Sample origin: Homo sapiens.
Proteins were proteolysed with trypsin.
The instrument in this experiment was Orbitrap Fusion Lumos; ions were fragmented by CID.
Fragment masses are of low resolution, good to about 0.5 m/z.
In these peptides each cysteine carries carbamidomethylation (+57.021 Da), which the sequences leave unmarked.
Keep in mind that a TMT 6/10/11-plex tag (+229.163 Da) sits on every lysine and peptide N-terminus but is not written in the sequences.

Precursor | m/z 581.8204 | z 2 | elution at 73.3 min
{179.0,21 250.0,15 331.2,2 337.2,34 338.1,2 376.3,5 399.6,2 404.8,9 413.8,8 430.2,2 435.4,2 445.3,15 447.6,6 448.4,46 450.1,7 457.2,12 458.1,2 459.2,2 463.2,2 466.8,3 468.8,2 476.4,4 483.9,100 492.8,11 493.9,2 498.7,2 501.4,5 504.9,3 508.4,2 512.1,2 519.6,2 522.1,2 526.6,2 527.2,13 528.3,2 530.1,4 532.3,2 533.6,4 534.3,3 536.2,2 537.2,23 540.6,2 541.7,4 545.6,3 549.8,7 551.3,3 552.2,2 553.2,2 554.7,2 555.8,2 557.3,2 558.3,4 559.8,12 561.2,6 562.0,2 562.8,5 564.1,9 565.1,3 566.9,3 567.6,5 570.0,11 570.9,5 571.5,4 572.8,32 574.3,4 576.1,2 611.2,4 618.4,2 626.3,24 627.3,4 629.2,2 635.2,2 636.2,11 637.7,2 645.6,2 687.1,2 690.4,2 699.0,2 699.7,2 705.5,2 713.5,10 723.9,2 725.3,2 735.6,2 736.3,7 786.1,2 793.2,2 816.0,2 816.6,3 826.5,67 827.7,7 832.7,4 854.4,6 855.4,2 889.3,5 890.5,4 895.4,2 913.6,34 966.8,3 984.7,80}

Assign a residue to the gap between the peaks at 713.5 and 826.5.
The two peaks differ by 113.0; this matches leucine or isoleucine (L/I), residue mass 113.1.

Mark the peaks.
* 984.7 = b8
* 826.5 = b6
* 913.6 = b7
* 337.2 = y3
* 572.8 = precursor-18^2
* 626.3 = b4
* 537.2 = y5
* 179.0 = y1
* 250.0 = y2
* 527.2 = b3
* 636.2 = y6
* 713.5 = b5
* 450.1 = y4
* 827.7 = b6 isotope
* 627.3 = b4 isotope
* 528.3 = b3 isotope

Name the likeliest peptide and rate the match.
TPVVSISAC
Match probability: 99%
Close rivals: n/a